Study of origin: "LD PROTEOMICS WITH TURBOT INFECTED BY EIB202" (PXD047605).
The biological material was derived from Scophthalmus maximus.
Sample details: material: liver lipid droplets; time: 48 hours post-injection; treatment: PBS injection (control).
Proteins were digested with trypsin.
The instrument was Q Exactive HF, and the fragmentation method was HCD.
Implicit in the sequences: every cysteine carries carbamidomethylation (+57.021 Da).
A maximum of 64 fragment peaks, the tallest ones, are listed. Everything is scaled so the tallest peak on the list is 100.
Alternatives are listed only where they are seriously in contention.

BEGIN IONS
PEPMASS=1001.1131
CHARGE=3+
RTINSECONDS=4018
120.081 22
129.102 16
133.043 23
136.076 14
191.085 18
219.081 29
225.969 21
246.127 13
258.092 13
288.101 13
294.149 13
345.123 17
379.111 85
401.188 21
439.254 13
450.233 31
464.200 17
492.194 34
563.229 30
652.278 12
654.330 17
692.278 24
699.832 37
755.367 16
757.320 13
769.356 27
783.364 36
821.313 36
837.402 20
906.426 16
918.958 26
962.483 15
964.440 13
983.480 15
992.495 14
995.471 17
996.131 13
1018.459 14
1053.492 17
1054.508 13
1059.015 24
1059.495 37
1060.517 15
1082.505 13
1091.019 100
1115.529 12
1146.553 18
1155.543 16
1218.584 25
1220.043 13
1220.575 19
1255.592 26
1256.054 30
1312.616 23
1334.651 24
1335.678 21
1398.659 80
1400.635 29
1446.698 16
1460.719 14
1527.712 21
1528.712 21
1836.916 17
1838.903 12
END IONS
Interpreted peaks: 294.149 -> y2; 450.233 -> y4; 769.356 -> y7; 906.426 -> y8; 1053.492 -> y9; 1398.659 -> y12; 699.832 -> y12^2; 1527.712 -> y13; 1836.916 -> y16; 918.958 -> y16^2; 962.483 -> y17^2; 1091.019 -> y19^2; 1155.543 -> y20^2; 1220.043 -> y21^2; 1255.592 -> y22^2; 219.081 -> b2; 379.111 -> b3; 492.194 -> b4; 563.229 -> b5; 692.278 -> b6; 821.313 -> b7; 129.102 -> y1-H2O; 1059.015 -> y19-CH4SO^2; 1082.505 -> y19-NH3^2; 1146.553 -> y20-H2O^2; 757.320 -> b7-CH4SO; 191.085 -> a2; 464.200 -> a4; 258.092 -> int. PC; 345.123 -> int. PCS; 439.254 -> int. PVLE; 654.330 -> int. PCSPVL; 120.081 -> immonium F; 133.043 -> immonium C(cam); 1528.712 -> y13 isotope
Peptide call: M[Oxidation]ACLAEEPCSPVLEPFTFHGFDGVM[Oxidation]K
Match probability: 99%
Modified residues: oxidation on M1 and oxidation on M25
Elemental formula: C132H197N31O41S4
Calculated monoisotopic mass: 3000.3166 Da
Precursor mass error: +0.3 ppm
Explained intensity: 63%